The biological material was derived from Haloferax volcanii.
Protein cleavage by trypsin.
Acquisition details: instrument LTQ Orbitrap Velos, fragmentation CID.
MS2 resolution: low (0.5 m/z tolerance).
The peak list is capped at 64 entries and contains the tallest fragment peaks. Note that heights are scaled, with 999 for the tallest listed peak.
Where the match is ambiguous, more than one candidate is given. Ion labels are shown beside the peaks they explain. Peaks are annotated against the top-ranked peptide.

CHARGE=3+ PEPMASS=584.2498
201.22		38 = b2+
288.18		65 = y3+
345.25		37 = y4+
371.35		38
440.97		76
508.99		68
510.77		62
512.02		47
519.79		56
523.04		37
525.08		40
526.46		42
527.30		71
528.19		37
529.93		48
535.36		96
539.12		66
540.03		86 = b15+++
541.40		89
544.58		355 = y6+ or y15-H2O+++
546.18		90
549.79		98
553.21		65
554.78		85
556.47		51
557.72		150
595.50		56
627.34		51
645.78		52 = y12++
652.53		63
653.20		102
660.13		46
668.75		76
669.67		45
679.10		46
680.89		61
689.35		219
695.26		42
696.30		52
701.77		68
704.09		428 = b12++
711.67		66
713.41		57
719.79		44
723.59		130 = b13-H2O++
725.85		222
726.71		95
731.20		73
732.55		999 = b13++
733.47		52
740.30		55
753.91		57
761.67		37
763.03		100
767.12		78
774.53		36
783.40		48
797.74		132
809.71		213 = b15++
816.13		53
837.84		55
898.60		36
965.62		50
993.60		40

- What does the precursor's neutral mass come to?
  Multiplying (m/z − 1.00728) by 3 gives a neutral mass of 1749.728 Da.

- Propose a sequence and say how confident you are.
  TVEMHHEEVDQAGPGD
Certainty: 99%